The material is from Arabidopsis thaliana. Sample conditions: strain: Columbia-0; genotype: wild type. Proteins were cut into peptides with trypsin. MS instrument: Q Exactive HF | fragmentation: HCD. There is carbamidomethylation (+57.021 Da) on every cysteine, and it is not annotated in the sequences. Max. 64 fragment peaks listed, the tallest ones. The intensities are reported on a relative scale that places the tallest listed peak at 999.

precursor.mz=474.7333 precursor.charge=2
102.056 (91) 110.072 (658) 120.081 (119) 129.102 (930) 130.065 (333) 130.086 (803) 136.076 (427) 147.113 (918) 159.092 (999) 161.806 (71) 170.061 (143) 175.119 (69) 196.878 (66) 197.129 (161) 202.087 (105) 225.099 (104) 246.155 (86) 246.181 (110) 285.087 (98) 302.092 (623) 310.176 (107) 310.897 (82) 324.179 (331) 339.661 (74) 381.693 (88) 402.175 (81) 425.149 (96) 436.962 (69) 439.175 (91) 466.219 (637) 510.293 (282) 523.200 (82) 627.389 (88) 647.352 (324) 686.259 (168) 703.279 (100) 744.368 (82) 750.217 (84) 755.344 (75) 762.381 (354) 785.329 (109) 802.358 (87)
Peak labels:
- y(1), 147.113
- y(2), 246.181
- y(4), 510.293
- y(5), 647.352
- y(5)^2+, 324.179
- y(6), 762.381
- y(6)^2+, 381.693
- b(3), 439.175
- b(5), 703.279
- b(6), 802.358
- y(1)-H2O, 129.102
- y(1)-NH3, 130.086
- y(6)-H2O, 744.368
- prec-NH3^2+, 466.219
- int. HTY, 402.175
- imm H, 110.072
- imm Y, 136.076
- imm W, 159.092
Proposed sequence: WDHTYVK
Probability: 0.99
Other possibilities: nothing close
Intensity explained: 70% | Bond coverage: 5 of 6 | Neutral mass: 947.452 Da | Order taken from the database: T4-Y5